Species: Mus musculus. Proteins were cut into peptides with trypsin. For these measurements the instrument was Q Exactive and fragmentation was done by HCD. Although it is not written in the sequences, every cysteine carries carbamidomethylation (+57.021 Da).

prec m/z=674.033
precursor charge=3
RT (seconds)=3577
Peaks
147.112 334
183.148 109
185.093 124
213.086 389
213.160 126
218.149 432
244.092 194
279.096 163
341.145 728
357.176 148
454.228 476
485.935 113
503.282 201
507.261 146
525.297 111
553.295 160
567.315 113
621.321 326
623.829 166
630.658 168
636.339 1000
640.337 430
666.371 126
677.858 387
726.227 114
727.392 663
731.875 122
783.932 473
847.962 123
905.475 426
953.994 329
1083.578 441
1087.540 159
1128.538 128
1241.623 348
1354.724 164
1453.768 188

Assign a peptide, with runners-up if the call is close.
IPDQLVILDMK[+114.0429]HGVEAK
Confidence: near certain

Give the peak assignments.
636.34	y16^3+
341.15	int PDQ
727.39	y12^2+
454.23	b4
783.93	y13^2+
218.15	y2
640.34	y6
905.48	y15^2+
213.09	int PD
677.86	y11^2+
1241.62	y10
147.11	y1
953.99	y16^2+
621.32	y10^2+
503.28	y5
244.09	int DQ
1453.77	y12
553.30	int PDQLV
357.18	int DQL
507.26	y8^2+
1128.54	y9
213.16	int LV
666.37	b6
185.09	int PD-CO
847.96	y14^2+
567.32	b5
183.15	a2